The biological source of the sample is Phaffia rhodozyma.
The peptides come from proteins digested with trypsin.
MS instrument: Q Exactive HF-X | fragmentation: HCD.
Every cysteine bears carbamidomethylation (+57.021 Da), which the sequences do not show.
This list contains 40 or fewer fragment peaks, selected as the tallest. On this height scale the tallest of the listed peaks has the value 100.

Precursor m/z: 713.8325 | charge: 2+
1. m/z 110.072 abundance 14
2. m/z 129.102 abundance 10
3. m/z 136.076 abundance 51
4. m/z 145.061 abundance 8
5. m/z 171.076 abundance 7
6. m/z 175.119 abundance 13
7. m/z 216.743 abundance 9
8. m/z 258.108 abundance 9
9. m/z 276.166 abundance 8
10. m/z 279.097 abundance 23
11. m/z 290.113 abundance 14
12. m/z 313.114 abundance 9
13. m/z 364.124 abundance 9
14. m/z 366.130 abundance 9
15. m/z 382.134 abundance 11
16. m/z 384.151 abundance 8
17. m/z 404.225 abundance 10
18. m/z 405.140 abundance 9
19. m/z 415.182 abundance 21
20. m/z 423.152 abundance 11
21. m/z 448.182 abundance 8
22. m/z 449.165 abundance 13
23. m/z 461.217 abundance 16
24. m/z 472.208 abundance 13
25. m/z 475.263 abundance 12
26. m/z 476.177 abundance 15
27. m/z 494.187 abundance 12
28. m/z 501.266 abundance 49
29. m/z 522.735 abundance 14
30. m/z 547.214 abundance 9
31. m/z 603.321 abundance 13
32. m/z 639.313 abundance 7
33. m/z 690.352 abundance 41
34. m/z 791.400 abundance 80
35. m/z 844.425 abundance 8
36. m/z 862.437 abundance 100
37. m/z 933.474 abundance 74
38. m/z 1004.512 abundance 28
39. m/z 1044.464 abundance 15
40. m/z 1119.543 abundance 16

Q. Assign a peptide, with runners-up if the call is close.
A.
1. GSYDAAATSQAQTR 0.99

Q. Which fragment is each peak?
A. {"862.437": "y8", "791.400": "y7", "933.474": "y9", "136.076": "imm. Y", "690.352": "y6", "1004.512": "y10", "279.097": "internal YD", "1119.543": "y11", "476.177": "b5-H2O", "290.113": "b3-H2O", "175.119": "y1", "603.321": "y5", "494.187": "b5", "475.263": "y4", "423.152": "b4", "404.225": "y3", "258.108": "internal DAA", "547.214": "b6-H2O", "405.140": "b4-H2O", "366.130": "internal SYD", "145.061": "b2", "276.166": "y2", "844.425": "y8-H2O"}

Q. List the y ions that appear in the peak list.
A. y1, y2, y3, y4, y5, y6, y7, y8, y9, y10 and y11.

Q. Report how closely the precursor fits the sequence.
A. From the calculated m/z, 713.8315, an error of +1.4 ppm follows.

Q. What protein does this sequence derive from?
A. Predicted GTPase-activating protein (A0A0F7SID3), residues 850 to 863.